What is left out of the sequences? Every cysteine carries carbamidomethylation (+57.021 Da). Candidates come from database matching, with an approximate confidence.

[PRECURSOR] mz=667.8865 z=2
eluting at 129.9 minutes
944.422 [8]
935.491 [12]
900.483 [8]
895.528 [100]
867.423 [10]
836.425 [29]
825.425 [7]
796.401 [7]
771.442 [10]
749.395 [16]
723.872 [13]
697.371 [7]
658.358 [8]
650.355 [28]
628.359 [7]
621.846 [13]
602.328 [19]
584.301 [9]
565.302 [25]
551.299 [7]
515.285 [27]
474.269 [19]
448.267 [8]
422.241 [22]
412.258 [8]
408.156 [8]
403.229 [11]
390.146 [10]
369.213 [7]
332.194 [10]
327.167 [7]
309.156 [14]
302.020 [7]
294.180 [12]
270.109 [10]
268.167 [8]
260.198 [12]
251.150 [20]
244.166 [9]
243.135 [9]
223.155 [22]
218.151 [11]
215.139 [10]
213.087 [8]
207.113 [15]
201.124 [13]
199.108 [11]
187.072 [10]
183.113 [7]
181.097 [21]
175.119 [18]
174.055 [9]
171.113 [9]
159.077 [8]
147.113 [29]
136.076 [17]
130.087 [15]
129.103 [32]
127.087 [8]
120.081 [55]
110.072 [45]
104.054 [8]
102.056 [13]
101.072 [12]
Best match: GAPTLPAVIPSSPK, probability 0.90
Monoisotopic mass: 1333.7606 Da
Protein: Nascent polypeptide-associated complex subunit alpha, muscle-specific form (NACA, E9PAV3)
Position in protein: 1501-1514
Taxon: Homo sapiens
Observed mass: 1333.758 Da
Peak annotations: y(1) at 147.113, y(2) at 244.166, y(5) at 515.285, y(9) at 895.528, y(9)++ at 448.267, b(4) at 327.167, y(1)-H2O at 129.103, y(1)-NH3 at 130.087, b(4)-H2O at 309.156, b(5)-H2O at 422.241, a(2) at 101.072, internal PAV at 268.167

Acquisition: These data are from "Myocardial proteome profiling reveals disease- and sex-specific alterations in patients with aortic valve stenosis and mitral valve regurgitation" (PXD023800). Organism of origin: Homo sapiens. Left ventricular myocardial biopsies from patients with aortic valve stenosis, mitral valve regurgitation and healthy donor hearts were profiled by label-free proteomics to find disease- and sex-specific protein changes. Individual samples were measured on an Orbitrap Fusion, and a pooled reference peptide mix from all groups was measured on a Q Exactive HF-X. Digested with trypsin. Fragmentation: HCD.